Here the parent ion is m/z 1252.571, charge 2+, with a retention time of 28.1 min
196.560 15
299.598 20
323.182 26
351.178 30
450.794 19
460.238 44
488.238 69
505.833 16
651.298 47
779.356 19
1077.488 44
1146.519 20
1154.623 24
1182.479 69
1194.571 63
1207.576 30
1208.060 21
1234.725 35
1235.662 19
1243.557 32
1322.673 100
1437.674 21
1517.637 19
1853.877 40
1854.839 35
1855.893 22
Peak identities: 1194.57 (y9), 1322.67 (y10 +K), 1437.67 (y11 +D), 1853.88 (y15), 1077.49 (y17++ +HY), 351.18 (b4), 488.24 (b5 +H), 651.30 (b6 +Y), 779.36 (b8 +GA), 1182.48 (b11 +QC[Carbamidomethyl]D), 1208.06 (y20-H2O++), 323.18 (a4), 460.24 (a5), 1243.56 (p-H2O++)
Assignment: AAAHHYGAQC[Carbamidomethyl]DKPNKEFMLC[Carbamidomethyl]R
Probability: 0.90
Modified residues: carbamidomethylation on C10 and carbamidomethylation on C20
Molecular formula: C106H162N34O31S3
Calculated mass: 2503.1307 Da
Bond coverage: 7 of 20
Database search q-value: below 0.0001
From protein: NADH dehydrogenase [ubiquinone] 1 alpha subcomplex subunit 8 (NDUFA8, P51970)
Observed mass: 2503.127 Da
Order not fixed by the main ion series: A1-H4, G7-A8, Q9-C10, P13-R21

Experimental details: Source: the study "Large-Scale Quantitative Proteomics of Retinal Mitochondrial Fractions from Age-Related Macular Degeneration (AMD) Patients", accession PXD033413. Species: Homo sapiens. Proteins were proteolysed with trypsin. The instrument was Orbitrap Fusion Lumos.